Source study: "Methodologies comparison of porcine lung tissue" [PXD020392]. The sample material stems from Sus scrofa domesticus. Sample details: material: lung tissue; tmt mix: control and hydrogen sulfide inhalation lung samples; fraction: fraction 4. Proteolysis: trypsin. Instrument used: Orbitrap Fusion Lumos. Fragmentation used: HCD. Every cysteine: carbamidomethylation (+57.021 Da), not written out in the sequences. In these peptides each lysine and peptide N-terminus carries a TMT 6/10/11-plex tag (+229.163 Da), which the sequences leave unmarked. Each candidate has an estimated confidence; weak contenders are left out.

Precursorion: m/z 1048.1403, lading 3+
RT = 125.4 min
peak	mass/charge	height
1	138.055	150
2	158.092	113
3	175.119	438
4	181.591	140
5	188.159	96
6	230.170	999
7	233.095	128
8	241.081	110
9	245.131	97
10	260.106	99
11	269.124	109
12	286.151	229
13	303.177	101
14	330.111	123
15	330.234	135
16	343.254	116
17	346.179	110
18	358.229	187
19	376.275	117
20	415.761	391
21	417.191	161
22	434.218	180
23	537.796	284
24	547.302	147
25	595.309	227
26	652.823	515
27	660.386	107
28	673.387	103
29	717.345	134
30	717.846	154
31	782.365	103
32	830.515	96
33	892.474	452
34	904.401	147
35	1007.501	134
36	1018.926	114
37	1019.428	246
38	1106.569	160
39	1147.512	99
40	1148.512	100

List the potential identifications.
QKDEDDDEEEDDDVDTMLIMQR, very high

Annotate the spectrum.
175.119 (y(1)), 303.177 (y(2)), 434.218 (y(3)), 547.302 (y(4)), 660.386 (y(5)), 892.474 (y(7)), 1007.501 (y(8)), 1106.569 (y(9)), 358.229 (b(1)), 830.515 (b(3)), 415.761 (b(3)++), 537.796 (b(5)++), 595.309 (b(6)++), 652.823 (b(7)++), 717.345 (b(8)++), 1018.926 (b(13)++), 158.092 (y(1)-NH3), 286.151 (y(2)-NH3), 417.191 (y(3)-NH3), 330.234 (a(1)), 233.095 (int. TM), 245.131 (int. ML), 260.106 (int. MQ), 346.179 (int. TML), 230.170 (tag ion), 717.846 (b(8)++ isotope), 1019.428 (b(13)++ isotope)

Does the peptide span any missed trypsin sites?
No cut occurred after K2, so the count is 1.